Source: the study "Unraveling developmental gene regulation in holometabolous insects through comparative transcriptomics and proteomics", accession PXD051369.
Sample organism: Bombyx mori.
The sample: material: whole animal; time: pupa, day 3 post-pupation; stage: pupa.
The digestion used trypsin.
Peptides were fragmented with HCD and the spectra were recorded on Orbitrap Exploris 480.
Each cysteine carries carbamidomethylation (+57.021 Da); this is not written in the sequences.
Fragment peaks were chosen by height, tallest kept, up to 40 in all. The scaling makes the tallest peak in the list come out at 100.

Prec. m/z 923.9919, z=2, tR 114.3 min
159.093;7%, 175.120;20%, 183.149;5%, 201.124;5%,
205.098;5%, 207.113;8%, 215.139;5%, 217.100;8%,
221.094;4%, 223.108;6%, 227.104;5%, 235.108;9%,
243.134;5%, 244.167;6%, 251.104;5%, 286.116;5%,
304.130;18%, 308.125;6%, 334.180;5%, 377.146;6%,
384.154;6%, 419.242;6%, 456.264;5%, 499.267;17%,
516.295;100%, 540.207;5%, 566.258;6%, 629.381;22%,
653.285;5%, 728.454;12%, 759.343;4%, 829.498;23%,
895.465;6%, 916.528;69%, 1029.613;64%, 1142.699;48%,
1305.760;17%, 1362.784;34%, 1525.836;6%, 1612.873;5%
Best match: FSSYGYLLSTVLPPFR
Match probability: 99%
Modified residues: none
Chemical formula: C90H131N19O23
Calculated mass: 1845.9665 Da
Precursor mass error: +1.5 ppm
Explained intensity: 87%
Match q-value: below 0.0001
Assigned peaks:
mz,ion
175.12,y1
201.12,internal-LS
207.11,a2
217.10,b2-H2O
221.09,internal-YG
223.11,internal-SY-CO
235.11,b2
251.10,internal-SY
304.13,b3-H2O
308.13,internal-SYG
334.18,internal-GYL
384.15,internal-YGY
419.24,y3
499.27,y4-NH3
516.30,y4
629.38,y5
728.45,y6
829.50,y7
916.53,y8
1029.61,y9
1142.70,y10
1305.76,y11
1362.78,y12
1525.84,y13
1612.87,y14